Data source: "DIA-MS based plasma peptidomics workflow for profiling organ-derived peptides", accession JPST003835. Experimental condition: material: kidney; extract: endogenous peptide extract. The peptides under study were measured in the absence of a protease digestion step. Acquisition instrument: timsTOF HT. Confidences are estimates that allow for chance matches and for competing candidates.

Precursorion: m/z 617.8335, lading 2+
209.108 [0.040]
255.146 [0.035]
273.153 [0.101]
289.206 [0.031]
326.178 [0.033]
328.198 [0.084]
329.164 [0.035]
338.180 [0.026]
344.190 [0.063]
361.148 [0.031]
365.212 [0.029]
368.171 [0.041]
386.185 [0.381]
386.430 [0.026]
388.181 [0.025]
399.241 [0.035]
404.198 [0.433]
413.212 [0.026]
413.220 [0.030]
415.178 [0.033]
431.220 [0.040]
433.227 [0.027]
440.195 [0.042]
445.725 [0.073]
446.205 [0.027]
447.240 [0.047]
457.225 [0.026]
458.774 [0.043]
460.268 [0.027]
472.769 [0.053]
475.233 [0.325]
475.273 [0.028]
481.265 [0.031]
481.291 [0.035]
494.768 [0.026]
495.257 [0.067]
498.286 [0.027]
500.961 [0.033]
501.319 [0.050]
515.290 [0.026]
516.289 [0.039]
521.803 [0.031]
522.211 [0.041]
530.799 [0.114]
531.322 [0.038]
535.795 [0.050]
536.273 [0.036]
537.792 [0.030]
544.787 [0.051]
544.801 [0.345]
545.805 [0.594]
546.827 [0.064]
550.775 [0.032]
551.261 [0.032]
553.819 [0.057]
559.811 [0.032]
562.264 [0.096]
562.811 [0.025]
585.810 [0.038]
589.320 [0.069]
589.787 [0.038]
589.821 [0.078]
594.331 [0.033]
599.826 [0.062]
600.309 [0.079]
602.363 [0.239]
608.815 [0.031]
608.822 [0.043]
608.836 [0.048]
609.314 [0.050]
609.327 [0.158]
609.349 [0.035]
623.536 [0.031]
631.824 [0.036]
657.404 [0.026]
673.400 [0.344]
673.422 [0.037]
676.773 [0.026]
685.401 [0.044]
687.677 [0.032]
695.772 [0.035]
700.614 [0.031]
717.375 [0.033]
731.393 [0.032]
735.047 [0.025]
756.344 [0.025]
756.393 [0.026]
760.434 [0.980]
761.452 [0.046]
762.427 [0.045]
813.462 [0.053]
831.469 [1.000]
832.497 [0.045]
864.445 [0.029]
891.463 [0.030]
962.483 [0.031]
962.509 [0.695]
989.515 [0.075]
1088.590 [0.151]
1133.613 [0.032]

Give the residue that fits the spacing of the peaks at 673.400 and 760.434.
They sit 87.034 apart, and that matches serine (S) (residue mass 87.032).

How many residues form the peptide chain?
The peptide is 12 residues long.

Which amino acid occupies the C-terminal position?
It is glutamine (Q).

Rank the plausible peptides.
GSKMASATRVVQ
Chance of being right: 99%

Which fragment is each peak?
y4+: 501.319
y5+: 602.363
y6+: 673.400
y7+: 760.434
y8+: 831.469
y9+: 962.509
y10++: 545.805
y11++: 589.320
b3+: 273.153
b4+: 404.198
b5+: 475.233
b6+: 562.264
b9++: 445.725
b10+: 989.515
b10++: 495.257
b11+: 1088.590
b11++: 544.801
y6-H2O++: 328.198
y8-H2O+: 813.462
b3-H2O+: 255.146
b4-H2O+: 386.185
b5-H2O+: 457.225
b11-H2O++: 535.795
a5+: 447.240
parent-H2O++: 608.822
parent-NH3++: 609.314
y11++ M+1: 589.821

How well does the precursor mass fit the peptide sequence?
Since the calculated m/z is 617.8323, the error works out to +2.0 ppm.

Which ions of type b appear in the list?
b3, b4, b5, b6, b9, b10 and b11.

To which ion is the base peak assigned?
Peak at m/z 831.469, assigned y8+: the last 8 residues (ASATRVVQ), charge 1+.